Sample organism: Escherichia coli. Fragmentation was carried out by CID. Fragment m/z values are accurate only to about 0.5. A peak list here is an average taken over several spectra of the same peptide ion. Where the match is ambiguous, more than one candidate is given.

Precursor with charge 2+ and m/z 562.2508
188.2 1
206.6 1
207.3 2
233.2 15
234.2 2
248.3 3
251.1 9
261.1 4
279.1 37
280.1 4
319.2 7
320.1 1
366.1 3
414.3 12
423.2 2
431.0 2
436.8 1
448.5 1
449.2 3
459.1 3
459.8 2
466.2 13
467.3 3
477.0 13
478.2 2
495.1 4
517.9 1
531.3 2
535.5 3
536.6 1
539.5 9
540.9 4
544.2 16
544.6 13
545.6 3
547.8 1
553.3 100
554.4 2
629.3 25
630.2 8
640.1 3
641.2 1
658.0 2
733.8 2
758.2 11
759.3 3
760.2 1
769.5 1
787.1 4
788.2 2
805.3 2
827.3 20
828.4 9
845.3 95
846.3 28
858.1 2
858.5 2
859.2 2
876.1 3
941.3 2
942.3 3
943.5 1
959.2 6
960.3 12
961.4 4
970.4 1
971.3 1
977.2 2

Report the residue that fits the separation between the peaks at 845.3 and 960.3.
The gap equals 115.0 and corresponds to aspartate (D), which has a residue mass of 115.0.

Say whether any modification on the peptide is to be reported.
No, nothing to report.

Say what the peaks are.
a2 (251.1), b2-H2O (261.1), b2 (279.1), y3 (319.2), b3 (366.1), y7-H2O++ (414.3), y4-NH3 (449.2), y4 (466.2), y4 M+1 (467.3), b4-H2O (477.0), b4 (495.1), prec-H2O++ (553.3), y5 (629.3), b5-H2O (640.1), b5-H2O M+1 (641.2), b5 (658.0), y6 (758.2), y6 M+1 (759.3), b6-H2O (787.1), b6-H2O M+1 (788.2), b6 (805.3), y7-H2O (827.3), y7-H2O M+1 (828.4), y7 (845.3), y7 M+1 (846.3), b7 (876.1), y8-H2O (942.3), b8-H2O (959.2), y8 (960.3), y8 M+1 (961.4)

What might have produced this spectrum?
1) YDSEYFATK (99%)